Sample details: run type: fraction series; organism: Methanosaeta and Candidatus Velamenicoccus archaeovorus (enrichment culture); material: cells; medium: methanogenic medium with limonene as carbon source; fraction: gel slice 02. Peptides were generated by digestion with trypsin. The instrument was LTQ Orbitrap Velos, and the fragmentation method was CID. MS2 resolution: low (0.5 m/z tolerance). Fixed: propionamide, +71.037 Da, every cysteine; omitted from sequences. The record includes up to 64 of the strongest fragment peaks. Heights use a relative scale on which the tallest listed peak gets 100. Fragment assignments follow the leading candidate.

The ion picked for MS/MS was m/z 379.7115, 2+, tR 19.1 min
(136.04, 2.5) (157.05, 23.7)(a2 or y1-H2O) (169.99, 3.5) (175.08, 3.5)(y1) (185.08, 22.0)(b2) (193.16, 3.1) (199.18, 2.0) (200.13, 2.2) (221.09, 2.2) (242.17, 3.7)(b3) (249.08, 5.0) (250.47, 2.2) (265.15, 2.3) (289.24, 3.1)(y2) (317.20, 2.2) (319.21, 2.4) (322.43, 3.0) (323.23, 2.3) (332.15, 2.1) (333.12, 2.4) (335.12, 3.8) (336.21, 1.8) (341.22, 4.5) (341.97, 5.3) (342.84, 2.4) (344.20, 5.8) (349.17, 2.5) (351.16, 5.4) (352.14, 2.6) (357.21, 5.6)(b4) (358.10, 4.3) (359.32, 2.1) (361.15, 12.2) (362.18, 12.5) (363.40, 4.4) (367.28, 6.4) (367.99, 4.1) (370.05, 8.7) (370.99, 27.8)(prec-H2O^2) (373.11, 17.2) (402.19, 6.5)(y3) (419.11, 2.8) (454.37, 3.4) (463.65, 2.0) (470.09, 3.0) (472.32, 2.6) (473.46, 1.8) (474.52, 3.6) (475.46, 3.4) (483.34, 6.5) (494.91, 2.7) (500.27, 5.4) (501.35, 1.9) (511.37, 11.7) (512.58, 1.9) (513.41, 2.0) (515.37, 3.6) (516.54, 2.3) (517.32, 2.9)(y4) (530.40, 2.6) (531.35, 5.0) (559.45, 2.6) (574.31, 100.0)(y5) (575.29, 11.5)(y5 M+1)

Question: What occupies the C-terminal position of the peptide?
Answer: Arginine [R].

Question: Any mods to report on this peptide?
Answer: The answer is no.

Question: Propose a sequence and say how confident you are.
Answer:
  AIGDINR: secure, 98%